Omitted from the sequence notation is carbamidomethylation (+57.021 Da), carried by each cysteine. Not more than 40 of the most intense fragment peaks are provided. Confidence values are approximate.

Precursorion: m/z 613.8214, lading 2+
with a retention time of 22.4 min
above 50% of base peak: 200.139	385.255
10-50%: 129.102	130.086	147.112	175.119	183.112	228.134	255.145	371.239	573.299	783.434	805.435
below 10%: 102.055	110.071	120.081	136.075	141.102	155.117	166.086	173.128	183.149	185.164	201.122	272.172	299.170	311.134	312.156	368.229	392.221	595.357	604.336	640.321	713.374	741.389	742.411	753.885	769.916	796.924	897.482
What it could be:
1) LSENPISDPVR: 98%
Molecular formula: C52H87N15O19
Calculated mass: 1225.6303 Da
Cleavages seen: 6 of 10
Precursor neutral mass: 1225.628 Da
Peak annotations:
  783.434 y7
  175.119 y1
  371.239 y3
  183.112 b2-H2O
  573.299 y5
  201.122 b2
  173.128 a2
  392.221 y7++
  897.482 y8
  312.156 b3-H2O
  102.055 immonium E

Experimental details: The sample comes from Arabidopsis thaliana. The study looks for proteins that interact with QQS in Arabidopsis anthers at flower stages 12-15. Anthers from plants overexpressing tagged QQS (35S:QQS-Flag or 35S:QQS-GFP) and from wild type were immunoprecipitated with anti-FLAG or anti-GFP and analysed by MS. Wild type serves as the background control for each tag. Anthers at flower stages 12-15 were collected; proteins were immunoprecipitated via the FLAG or GFP tag and analysed by LC-MS/MS on an LTQ instrument. Recorded for this sample: material: anthers; time: flower stage 12-15; genotype: wild type; extract: anti-FLAG immunoprecipitation. Proteins were proteolysed with trypsin. Instrument: LTQ; fragmentation: HCD.